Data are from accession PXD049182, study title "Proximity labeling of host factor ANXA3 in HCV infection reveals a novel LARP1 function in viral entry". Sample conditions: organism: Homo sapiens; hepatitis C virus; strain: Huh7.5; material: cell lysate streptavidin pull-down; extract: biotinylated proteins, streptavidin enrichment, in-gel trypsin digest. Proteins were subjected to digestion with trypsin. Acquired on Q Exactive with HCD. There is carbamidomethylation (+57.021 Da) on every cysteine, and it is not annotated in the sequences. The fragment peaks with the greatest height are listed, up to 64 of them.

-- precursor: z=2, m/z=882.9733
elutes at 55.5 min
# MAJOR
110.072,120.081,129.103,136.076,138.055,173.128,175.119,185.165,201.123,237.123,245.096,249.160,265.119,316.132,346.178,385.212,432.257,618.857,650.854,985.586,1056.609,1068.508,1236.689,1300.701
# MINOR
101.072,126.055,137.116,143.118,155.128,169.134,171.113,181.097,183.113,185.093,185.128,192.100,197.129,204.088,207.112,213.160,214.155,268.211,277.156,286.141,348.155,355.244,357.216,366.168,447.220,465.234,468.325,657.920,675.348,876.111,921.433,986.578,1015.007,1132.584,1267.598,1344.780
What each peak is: 155.128 [y1+]; 268.211 [y2+]; 355.244 [y3+]; 468.325 [y4+]; 985.586 [y9+]; 1056.609 [y10+]; 1300.701 [y12+]; 650.854 [y12++]; 201.123 [b2+]; 465.234 [b4+]; 137.116 [y1-H2O+]; 618.857 [y12-CH4SO++]; 183.113 [b2-H2O+]; 346.178 [b3-H2O+]; 447.220 [b4-H2O+]; 173.128 [a2+]; 237.123 [int(TY-CO)]; 245.096 [int(PM[Oxidation])]; 249.160 [int(YL-CO)]; 265.119 [int(TY)]; 277.156 [int(YL)]; 316.132 [int(PM[Oxidation]A)]; 348.155 [int(TYT-H2O)]; 366.168 [int(TYT)]; 136.076 [Y immonium]
Match: VTYTPM[Oxidation]APGSYLISIK[Label:13C(6)15N(2)] (near certain, 99%)
Mods: oxidation on M6 and a heavy SILAC label on K16
Molecular formula: C75[13C]6H129N15[15N]2O24S
Precursor error: +3.5 ppm
Matched intensity: 57%
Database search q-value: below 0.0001
Measured neutral mass: 1763.932 Da
Order not shown by the fragments: V1-T2, Y3-T4, P5-M6, P8-L12